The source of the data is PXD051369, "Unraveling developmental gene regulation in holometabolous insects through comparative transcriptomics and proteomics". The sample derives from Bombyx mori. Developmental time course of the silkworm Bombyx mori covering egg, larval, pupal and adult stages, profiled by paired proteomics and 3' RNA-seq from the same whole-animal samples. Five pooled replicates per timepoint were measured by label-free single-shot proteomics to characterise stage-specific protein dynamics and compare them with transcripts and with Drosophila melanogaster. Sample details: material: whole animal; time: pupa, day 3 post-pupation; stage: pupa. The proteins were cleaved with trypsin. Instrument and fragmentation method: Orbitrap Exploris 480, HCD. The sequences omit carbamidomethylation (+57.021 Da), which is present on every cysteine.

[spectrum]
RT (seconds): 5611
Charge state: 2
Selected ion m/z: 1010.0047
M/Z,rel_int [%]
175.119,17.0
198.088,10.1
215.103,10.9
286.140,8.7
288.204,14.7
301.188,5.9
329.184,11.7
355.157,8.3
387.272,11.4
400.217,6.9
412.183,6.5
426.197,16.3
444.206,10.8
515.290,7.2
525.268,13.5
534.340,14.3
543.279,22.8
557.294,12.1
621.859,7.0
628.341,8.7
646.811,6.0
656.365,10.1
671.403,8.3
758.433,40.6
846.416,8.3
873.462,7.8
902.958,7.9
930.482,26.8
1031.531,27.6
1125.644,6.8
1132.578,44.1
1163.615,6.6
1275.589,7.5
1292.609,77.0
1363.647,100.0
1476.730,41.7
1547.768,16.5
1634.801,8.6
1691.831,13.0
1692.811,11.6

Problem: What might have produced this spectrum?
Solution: VDIGSALACTTGDSHFVLR (confidence 0.99)

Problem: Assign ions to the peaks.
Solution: 175.119 = y(1)+, 288.204 = y(2)+, 387.272 = y(3)+, 534.340 = y(4)+, 671.403 = y(5)+, 758.433 = y(6)+, 873.462 = y(7)+, 930.482 = y(8)+, 1031.531 = y(9)+, 1132.578 = y(10)+, 1292.609 = y(11)+, 646.811 = y(11)++, 1363.647 = y(12)+, 1476.730 = y(13)+, 1547.768 = y(14)+, 1634.801 = y(15)+, 1691.831 = y(16)+, 846.416 = y(16)++, 902.958 = y(17)++, 215.103 = b(2)+, 543.279 = b(6)+, 656.365 = b(7)+, 1275.589 = y(11)-NH3+, 525.268 = b(6)-H2O+, 286.140 = internal-DIG, 329.184 = internal-IGSA

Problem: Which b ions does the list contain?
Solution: b2, b6 and b7.

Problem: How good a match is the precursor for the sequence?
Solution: The theoretical m/z is 1010.0018, which gives an error of +2.8 ppm.